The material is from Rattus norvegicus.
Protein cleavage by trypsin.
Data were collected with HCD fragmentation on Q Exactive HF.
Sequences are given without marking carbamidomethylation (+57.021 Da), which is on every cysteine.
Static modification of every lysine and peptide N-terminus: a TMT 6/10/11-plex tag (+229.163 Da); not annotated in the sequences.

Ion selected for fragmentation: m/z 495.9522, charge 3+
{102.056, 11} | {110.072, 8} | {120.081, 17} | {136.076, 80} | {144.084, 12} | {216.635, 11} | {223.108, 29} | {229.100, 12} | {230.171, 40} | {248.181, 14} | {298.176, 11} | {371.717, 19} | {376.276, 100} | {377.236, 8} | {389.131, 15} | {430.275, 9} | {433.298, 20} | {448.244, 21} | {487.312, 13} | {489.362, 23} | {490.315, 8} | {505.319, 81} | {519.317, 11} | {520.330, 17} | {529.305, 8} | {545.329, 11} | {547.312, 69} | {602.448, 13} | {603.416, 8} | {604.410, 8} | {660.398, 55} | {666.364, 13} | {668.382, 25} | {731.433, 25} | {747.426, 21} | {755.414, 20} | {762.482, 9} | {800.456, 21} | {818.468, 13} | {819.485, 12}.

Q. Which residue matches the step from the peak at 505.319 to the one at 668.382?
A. The gap equals 163.063 and corresponds to tyrosine (Y), which has a residue mass of 163.063.

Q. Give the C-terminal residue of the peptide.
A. Lysine, K.

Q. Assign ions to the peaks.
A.
- 102.056: immonium E
- 136.076: immonium Y
- 230.171: whole tag
- 376.276: y_1
- 448.244: b_2
- 487.312: y_2-18
- 505.319: y_2
- 519.317: a_3
- 529.305: b_3-18
- 547.312: b_3
- 660.398: b_4
- 668.382: y_3
- 731.433: b_5
- 755.414: y_4
- 800.456: b_6-18
- 818.468: b_6

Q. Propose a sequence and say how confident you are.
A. MSVLASYEK (prob. 0.99)